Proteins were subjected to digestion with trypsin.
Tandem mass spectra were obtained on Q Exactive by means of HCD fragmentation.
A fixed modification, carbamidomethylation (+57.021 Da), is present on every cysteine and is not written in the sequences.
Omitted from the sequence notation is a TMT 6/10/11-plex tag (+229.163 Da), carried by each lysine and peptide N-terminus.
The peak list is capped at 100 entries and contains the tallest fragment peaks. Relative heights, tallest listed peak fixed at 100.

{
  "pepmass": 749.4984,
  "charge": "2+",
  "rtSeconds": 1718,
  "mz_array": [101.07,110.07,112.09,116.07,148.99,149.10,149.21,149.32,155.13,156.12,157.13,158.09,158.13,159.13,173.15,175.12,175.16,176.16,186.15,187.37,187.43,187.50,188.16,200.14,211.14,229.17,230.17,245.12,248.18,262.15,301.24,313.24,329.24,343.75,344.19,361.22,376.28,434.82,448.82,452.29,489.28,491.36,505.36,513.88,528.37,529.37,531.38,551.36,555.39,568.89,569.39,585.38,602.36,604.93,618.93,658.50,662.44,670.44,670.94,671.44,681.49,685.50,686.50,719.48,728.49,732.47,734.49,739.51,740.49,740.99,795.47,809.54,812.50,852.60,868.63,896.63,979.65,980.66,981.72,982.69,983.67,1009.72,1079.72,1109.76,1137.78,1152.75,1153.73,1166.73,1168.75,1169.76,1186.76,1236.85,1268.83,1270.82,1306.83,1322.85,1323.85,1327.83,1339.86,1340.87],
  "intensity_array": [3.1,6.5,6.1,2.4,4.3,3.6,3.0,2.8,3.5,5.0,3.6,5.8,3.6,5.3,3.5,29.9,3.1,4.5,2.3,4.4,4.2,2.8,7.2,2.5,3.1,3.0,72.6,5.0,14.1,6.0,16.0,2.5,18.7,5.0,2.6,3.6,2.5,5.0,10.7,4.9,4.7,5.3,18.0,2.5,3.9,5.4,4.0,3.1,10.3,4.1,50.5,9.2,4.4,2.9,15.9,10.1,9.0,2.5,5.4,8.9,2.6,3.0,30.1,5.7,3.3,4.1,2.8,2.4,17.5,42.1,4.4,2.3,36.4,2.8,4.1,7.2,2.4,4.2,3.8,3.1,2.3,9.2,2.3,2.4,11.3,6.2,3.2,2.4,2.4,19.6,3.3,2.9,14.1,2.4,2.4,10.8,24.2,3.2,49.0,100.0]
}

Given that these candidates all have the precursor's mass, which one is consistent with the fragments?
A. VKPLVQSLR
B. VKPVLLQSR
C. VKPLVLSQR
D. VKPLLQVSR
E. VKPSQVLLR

D

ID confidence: 99%
Ions assigned: {"101.07": "Q immonium", "112.09": "R-NH3 immonium", "158.09": "y1-NH3", "175.12": "y1", "211.14": "int. PL", "230.17": "cleaved tag", "245.12": "y2-NH3", "262.15": "y2", "301.24": "a1", "329.24": "b1", "344.19": "y3-NH3", "361.22": "y3", "448.82": "b4++", "452.29": "int. PLLQ", "489.28": "y4", "505.36": "b5++", "569.39": "b6++", "585.38": "y8++", "602.36": "y5", "618.93": "b7++", "658.50": "a2", "662.44": "b8++", "681.49": "int. KPLL", "686.50": "b2", "740.49": "p-H2O++", "740.99": "p-NH3++", "795.47": "y7-NH3", "812.50": "y7", "896.63": "b4", "981.72": "a5", "1009.72": "b5", "1137.78": "b6", "1169.76": "y8", "1236.85": "b7"}